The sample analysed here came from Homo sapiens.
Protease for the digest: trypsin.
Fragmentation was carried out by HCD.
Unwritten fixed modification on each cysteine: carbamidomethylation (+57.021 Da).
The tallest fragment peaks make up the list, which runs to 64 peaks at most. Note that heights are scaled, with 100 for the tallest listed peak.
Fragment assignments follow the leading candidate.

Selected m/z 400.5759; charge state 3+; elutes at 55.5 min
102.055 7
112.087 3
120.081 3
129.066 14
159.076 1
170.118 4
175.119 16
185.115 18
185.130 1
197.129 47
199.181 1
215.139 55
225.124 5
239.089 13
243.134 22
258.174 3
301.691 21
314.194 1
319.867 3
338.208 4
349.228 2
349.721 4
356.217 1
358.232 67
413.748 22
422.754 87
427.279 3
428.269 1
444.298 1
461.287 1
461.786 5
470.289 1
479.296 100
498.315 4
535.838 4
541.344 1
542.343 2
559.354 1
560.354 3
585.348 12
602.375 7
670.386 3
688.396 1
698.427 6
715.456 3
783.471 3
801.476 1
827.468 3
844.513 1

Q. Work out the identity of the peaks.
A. y1 (175.12); y4++ (258.17); y5 (602.38); y5++ (301.69); y6 (715.46); y6++ (358.23); y7++ (422.75); y8++ (479.30); y8+++ (319.87); y9++ (535.84); b2 (243.13); b3 (356.22); y2-NH3 (314.19); y3-NH3 (427.28); y4-NH3 (498.32); y5-NH3 (585.35); y6-NH3 (698.43); y6-H2O++ (349.23); y6-NH3++ (349.72); y7-NH3 (827.47); y7-H2O++ (413.75); y8-H2O++ (470.29); b2-H2O (225.12); b3-H2O (338.21); a1 (102.06); a2 (215.14); int(SA) (159.08); int(AL) (185.13); imm(R-NH3) (112.09)

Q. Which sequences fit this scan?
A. EILELSALRR (99%)